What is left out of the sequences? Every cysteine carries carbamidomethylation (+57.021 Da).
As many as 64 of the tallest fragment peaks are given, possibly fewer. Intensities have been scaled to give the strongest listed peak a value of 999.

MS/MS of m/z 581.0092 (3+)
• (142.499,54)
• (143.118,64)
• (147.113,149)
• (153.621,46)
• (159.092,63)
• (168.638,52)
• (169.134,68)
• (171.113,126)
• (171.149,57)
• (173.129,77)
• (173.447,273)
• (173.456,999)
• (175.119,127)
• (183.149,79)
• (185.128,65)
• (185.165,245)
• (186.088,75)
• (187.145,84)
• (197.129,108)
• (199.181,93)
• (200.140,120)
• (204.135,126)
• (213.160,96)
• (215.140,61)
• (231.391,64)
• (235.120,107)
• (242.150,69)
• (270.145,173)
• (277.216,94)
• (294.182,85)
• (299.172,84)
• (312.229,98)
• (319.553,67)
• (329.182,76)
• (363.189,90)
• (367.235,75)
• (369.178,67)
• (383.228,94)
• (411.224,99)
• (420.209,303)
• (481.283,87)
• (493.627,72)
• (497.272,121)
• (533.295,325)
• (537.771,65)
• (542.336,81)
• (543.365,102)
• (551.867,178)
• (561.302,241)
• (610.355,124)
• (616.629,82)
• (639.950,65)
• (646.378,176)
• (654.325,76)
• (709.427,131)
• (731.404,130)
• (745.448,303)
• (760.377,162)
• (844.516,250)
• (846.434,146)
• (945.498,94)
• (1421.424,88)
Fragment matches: y_1 = 147.113, y_3 = 363.189, y_4 = 420.209, y_5 = 533.295, y_6 = 646.378, y_7 = 745.448, y_8 = 844.516, b_3-H2O = 270.145, internal LAN = 299.172, internal IVV = 312.229, internal PTLA = 383.228, internal PTLAN = 497.272, internal PTLANI = 610.355
Leading candidate: SSIPTLANIVVIIGSEK
Match probability: 90%
Molecular formula: C78H137N19O25
Theoretical neutral mass: 1740.0033 Da
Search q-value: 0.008
Protein: LytR/CpsA/Psr regulator C-terminal domain-containing protein (HMPREF0397_1146, D5RD61)
Organism: Fusobacterium nucleatum
Neutral mass: 1740.006 Da

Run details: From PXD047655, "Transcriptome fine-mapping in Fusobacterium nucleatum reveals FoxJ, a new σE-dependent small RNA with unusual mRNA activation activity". The biological source of the sample is Fusobacterium nucleatum subsp. nucleatum ATCC 23726. The sample: strain: ATCC 23726; material: cells; genome: NZ_CP028109.1. Protease used: trypsin. The instrument in this experiment was Orbitrap Fusion; ions were fragmented by HCD.